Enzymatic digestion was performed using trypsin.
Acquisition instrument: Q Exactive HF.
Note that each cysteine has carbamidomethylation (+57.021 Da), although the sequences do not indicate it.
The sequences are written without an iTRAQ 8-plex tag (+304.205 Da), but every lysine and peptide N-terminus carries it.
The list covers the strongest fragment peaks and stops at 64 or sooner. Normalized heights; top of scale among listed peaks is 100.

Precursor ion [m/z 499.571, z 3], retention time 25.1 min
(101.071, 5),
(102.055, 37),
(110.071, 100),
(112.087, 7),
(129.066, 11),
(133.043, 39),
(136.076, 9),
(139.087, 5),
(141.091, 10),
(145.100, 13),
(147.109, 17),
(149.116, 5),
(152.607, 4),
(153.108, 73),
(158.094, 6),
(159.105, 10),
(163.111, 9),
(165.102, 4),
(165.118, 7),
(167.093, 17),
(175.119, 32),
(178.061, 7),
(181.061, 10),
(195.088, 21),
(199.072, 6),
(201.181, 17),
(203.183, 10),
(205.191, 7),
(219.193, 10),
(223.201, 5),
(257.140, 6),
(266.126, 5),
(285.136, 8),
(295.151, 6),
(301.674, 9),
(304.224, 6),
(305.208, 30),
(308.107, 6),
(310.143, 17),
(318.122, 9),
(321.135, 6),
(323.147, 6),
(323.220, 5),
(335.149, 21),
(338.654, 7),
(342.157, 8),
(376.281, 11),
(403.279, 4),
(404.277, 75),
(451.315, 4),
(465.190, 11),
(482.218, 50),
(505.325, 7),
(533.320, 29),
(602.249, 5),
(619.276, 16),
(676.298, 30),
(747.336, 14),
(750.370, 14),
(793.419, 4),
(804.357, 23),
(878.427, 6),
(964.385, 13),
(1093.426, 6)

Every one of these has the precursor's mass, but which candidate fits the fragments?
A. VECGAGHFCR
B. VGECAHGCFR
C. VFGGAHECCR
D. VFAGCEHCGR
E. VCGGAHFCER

A fits best. Matches (b and y ions) = 15 for A, 8 for B, 4 for C, 3 for D and 3 for E.

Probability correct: 0.99
Peak annotations:
* 110.071 = immonium H
* 404.277 = b1
* 482.218 = y3
* 133.043 = immonium C(cam)
* 102.055 = immonium E
* 175.119 = y1
* 676.298 = y5
* 533.320 = b2
* 804.357 = y7
* 335.149 = y2
* 195.088 = internal GH
* 167.093 = internal GH-CO
* 310.143 = y4^2
* 619.276 = y4
* 750.370 = b4
* 747.336 = y6
* 964.385 = y8
* 129.066 = internal GA
* 465.190 = y3-NH3
* 376.281 = a1
* 318.122 = y2-NH3
* 285.136 = internal HF
* 342.157 = internal GHF
* 338.654 = y5^2
* 112.087 = immonium R-NH3
* 505.325 = a2
* 308.107 = internal FC
* 257.140 = internal HF-CO
* 1093.426 = y9
* 878.427 = b6
* 158.094 = y1-NH3
* 323.147 = internal GAGH
* 602.249 = y4-NH3
* 266.126 = internal AGH
* 101.071 = internal GA-CO